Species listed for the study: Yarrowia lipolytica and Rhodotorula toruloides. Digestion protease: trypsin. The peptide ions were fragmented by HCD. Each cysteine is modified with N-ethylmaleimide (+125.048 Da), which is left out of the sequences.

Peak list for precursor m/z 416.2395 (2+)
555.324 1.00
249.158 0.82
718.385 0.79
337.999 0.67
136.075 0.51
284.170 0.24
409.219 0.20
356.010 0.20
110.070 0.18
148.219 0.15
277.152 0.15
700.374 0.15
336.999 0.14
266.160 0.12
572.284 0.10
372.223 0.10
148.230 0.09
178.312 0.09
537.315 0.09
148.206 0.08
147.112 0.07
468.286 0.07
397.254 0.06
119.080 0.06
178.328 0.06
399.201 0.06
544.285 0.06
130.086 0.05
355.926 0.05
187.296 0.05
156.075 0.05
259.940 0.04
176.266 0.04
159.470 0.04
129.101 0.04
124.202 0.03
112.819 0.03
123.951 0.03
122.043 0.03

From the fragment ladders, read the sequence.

The precursor at m/z 416.2395, charge 2+, has a neutral mass of 830.464 Da.

With water plus a proton (19.018) as the starting point, the y ladder from the C-terminus reads:
y1 147.112: +128.094 = K
y2 284.170: +137.058 = H
y3 397.254: +113.084 = L/I
y4 468.286: +71.032 = A
y5 555.324: +87.038 = S
y6 718.385: +163.061 = Y
MH+ exceeds the last y ion by 113.09, corresponding to L/I

IYSALHK is the matched peptide, and its calculated mass is 830.465 Da. The mass differences alone cannot distinguish L from I.

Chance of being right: 0.99
Explained peaks: 147.11 = y1+, 284.17 = y2+, 397.25 = y3+, 468.29 = y4+, 555.32 = y5+, 718.39 = y6+, 277.15 = b2+, 129.10 = y1-H2O+, 130.09 = y1-NH3+, 266.16 = y2-H2O+, 537.32 = y5-H2O+, 700.37 = y6-H2O+, 249.16 = a2+, 409.22 = int SALH, 110.07 = immonium H, 136.08 = immonium Y